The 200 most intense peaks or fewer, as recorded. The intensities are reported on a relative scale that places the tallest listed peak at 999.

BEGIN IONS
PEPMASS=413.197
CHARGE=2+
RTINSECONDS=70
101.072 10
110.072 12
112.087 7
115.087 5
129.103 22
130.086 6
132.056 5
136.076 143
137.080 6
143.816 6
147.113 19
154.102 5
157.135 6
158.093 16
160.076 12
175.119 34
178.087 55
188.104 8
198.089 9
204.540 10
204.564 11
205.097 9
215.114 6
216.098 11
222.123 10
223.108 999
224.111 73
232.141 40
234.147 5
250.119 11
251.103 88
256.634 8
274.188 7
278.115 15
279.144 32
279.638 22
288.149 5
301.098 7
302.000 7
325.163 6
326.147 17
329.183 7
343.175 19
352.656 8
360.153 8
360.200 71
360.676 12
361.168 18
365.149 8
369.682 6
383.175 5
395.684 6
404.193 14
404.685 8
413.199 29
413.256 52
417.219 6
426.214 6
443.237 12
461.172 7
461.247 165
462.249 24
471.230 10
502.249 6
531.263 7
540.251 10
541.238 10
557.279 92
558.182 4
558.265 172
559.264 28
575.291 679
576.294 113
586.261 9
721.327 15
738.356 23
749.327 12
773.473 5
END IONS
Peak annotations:
y1 +R 175.119
y2 +G 232.141
y3 +Q 360.200
y4 +T 461.247
y5 +N 575.291
y5^2+ 288.149
y6 +Y 738.356
y6^2+ 369.682
b2 +SY 251.103
b3 +N 365.149
y1-NH3 158.093
y2-NH3 215.114
y3-NH3 343.175
y4-H2O 443.237
y4-H2O^2+ 222.123
y5-H2O 557.279
y5-NH3 558.265
y5-H2O^2+ 279.144
y5-NH3^2+ 279.638
y6-NH3 721.327
y6-H2O^2+ 360.676
y6-NH3^2+ 361.168
a2 223.108
precursor-H2O^2+ 404.193
precursor-NH3^2+ 404.685
precursor^2+ 413.199
int(NT-CO) 188.104
int(NT-H2O) 198.089
int(NT) 216.098
int(YN-CO) 250.119
int(YN) 278.115
Imm-Q 101.072
Imm-R-NH3 112.087
Imm-Y 136.076
Imm-Y isotope 137.080
a2 isotope 224.111
y4 isotope 462.249
y5-NH3 isotope 559.264
y5 isotope 576.294
Shortlist: {"SYNTQGR": "99%"}
Chemical formula: C33H52N12O13 | Explained intensity: 88% | Cleavages seen: 6 of 6 | Protein's organism: Homo sapiens | Precursor neutral mass: 824.379 Da | Cleavage: one end was not made by the enzyme | Residues whose order the peaks leave open: none

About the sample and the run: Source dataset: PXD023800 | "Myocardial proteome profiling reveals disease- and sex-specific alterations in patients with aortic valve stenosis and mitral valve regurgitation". The sample comes from Homo sapiens. Sample conditions: run type: pooled QC; method: Q Exactive HF-X, label-free data-dependent acquisition, unfractionated. Protease used: trypsin. Fragmentation technique: HCD.